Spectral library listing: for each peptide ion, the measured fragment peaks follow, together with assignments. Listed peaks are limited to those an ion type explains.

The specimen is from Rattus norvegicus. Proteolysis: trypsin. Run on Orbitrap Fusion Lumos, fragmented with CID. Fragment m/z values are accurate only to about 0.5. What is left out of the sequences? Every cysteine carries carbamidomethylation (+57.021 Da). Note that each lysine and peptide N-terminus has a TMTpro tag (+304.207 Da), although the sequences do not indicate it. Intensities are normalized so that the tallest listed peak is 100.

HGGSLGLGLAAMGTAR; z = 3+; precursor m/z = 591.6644
347.21 <9>(y3) 404.26 <38>(y4) 405.25 <13>(y4 isotope) 407.45 <46>(b6++) 463.98 <58>(b7++)
492.29 <43>(b8++) 535.29 <44>(y5) 536.32 <13>(y5 isotope) 549.11 <100>(b9++) 584.67 <96>(b10++)
606.35 <43>(y6) 620.18 <84>(b11++) 677.38 <45>(y7) 678.31 <25>(y7 isotope) 685.69 <51>(b12++)
714.24 <23>(b13++) 790.49 <14>(y8) 847.47 <29>(y9)
Posterior probability: 99%

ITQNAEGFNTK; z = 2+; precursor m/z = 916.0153
390.38 <17>(a1) 418.38 <44>(b1) 451.43 <32>(y1) 519.33 <17>(b2) 552.44 <22>(y2)
666.47 <38>(y3) 761.47 <30>(b4) 814.43 <17>(b5-H2O) 832.53 <33>(b5) 852.44 <17>(y5-H2O)
870.55 <76>(y5) 871.48 <30>(y5 isotope) 907.34 <100>(parent-H2O++) 961.52 <67>(b6) 999.56 <26>(y6)
1070.60 <34>(y7) 1165.67 <25>(b8) 1184.65 <32>(y8) 1279.73 <21>(b9) 1380.74 <19>(b10)
1413.79 <63>(y10) 1414.75 <27>(y10 isotope)
Posterior probability: 99%

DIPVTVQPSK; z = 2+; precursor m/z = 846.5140
420.34 <82>(b1) 421.33 <26>(b1 isotope) 451.37 <22>(y1) 533.37 <69>(b2) 534.40 <30>(b2 isotope)
635.44 <100>(y3) 729.43 <26>(b4) 763.53 <23>(y4) 830.52 <14>(b5) 911.63 <13>(b6-H2O)
929.61 <29>(b6) 963.57 <24>(y6) 1057.66 <37>(b7) 1159.73 <41>(y8)
Posterior probability: 99%

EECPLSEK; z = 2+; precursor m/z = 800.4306
434.36 <37>(b1) 451.36 <45>(y1) 563.30 <39>(b2) 580.37 <30>(y2) 667.40 <50>(y3)
695.43 <16>(a3) 723.37 <62>(b3) 724.43 <16>(b3 isotope) 780.52 <16>(y4) 791.63 <100>(parent-H2O++)
877.57 <85>(y5) 878.68 <17>(y5 isotope) 933.49 <39>(b5) 1020.52 <21>(b6) 1037.60 <40>(y6)
1038.63 <19>(y6 isotope) 1149.57 <35>(b7) 1166.61 <37>(y7)
Posterior probability: 99%

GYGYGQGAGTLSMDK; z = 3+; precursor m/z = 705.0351
451.33 <26>(y1) 529.87 <19>(b8++) 566.34 <51>(y2) 592.34 <33>(y9++) 656.48 <100>(y10++)
665.48 <15>(b11++) 784.50 <44>(y4) 785.44 <13>(y4 isotope) 832.00 <21>(b14++)
Posterior probability: 99%